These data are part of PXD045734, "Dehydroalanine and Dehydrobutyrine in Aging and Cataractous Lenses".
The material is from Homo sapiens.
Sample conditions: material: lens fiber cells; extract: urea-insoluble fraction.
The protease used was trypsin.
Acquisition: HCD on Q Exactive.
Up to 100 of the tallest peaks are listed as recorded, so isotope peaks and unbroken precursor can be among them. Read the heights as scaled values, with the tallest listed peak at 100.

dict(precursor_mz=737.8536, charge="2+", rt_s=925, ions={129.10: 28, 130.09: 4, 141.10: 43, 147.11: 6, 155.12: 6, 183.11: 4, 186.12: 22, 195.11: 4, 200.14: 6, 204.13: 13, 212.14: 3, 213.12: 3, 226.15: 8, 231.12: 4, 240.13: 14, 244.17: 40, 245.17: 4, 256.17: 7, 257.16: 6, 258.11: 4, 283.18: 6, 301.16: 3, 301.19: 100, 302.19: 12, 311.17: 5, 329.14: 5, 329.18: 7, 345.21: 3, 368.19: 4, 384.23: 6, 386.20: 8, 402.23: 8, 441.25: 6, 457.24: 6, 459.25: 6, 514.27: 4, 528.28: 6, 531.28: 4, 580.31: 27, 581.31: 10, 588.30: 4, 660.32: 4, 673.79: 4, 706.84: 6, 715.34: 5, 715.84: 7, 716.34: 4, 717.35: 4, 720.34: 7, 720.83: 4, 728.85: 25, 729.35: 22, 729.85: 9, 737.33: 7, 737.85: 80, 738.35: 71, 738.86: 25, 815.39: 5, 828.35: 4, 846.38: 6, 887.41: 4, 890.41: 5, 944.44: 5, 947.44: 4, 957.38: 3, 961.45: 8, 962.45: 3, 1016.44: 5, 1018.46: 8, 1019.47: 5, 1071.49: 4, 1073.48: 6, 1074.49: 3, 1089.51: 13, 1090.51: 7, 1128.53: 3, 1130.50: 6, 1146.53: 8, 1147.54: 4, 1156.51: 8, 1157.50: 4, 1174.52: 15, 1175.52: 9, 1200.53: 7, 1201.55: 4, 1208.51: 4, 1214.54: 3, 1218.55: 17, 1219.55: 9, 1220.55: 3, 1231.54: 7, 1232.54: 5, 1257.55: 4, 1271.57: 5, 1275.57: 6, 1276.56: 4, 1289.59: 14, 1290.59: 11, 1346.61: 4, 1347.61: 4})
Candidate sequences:
1. KAEGAATEEEGTPK(+57.02) (0.45)
2. (+57.02)-KAEGAATEEEGTPK (0.20)
3. K(+57.02)AEGAATEEEGTPK (0.10)
4. KAEGAATE(+57.02)EEGTPK (0.05)
5. other (0.20)
Protein's organism: Homo sapiens
Measured neutral mass: 1473.693 Da
Matched peaks for the first candidate: 183.11 b2-NH3 | 186.12 y1-H2O | 200.14 b2 | 204.13 y1 | 258.11 int. AEG | 283.18 y2-H2O | 301.19 y2 | 302.19 y2 isotope | 311.17 b3-H2O | 329.14 int. AEGA | 329.18 b3 | 368.19 b4-H2O | 384.23 y3-H2O | 386.20 b4 | 402.23 y3 | 441.25 y4-H2O | 457.24 b5 | 459.25 y4 | 528.28 b6 | 588.30 y5 | 728.85 precursor-H2O++ | 729.35 precursor-H2O++ isotope | 729.85 precursor-H2O++ 2nd isotope | 737.85 precursor++ | 738.35 precursor++ isotope | 738.86 precursor++ 2nd isotope | 846.38 y7 | 887.41 b9 | 947.44 y8 | 1016.44 b10 | 1018.46 y9 | 1019.47 y9 isotope | 1071.49 y10-H2O | 1073.48 b11 | 1074.49 b11 isotope | 1089.51 y10 | 1090.51 y10 isotope | 1128.53 y11-H2O | 1146.53 y11 | 1147.54 y11 isotope | 1156.51 b12-H2O | 1174.52 b12 | 1175.52 b12 isotope | 1257.55 y12-H2O | 1271.57 b13 | 1275.57 y12 | 1346.61 y13 | 1347.61 y13 isotope